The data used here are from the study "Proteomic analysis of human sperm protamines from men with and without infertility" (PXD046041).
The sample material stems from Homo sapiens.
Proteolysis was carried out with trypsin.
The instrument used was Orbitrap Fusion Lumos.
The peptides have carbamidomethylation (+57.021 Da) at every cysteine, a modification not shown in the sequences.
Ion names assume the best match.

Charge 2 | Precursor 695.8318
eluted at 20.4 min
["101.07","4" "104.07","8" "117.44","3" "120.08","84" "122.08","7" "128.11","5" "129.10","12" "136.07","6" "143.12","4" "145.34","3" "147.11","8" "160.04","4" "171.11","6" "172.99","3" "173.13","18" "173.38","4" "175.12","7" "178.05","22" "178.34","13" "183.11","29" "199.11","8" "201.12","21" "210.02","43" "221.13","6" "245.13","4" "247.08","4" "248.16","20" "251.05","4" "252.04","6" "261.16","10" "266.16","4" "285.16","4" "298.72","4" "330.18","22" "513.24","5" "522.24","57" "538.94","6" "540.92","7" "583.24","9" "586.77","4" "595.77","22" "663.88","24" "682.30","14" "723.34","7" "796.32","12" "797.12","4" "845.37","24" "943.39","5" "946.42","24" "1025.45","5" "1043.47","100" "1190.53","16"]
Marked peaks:
mz,ion
1043.47,y9
120.08,imm. F
522.24,y9 2+
183.11,b2-H2O
845.37,y7
946.42,y8
595.77,y10 2+
330.18,b3-H2O
201.12,b2
248.16,y2
173.13,a2
1190.53,y10
682.30,y6
129.10,y1-H2O
583.24,y5
199.11,int. PT
147.11,y1
171.11,int. PT-CO
136.07,imm. Y
1025.45,y9-H2O
586.77,y10-H2O 2+
245.13,int. FP
First choice: VTFPTYVM(diox)GDTK
Estimated probability: 90%
Other candidates: none close
PTMs: dioxidation on M8
Elemental formula: C62H95N13O21S
Precursor mass error: +0.3 ppm
Intensity explained: 68%
From protein: Isoform 3 of Calcium-binding tyrosine phosphorylation-regulated protein (CABYR, O75952-3)
Location: 242-253
Organism: Homo sapiens
Observed mass: 1389.649 Da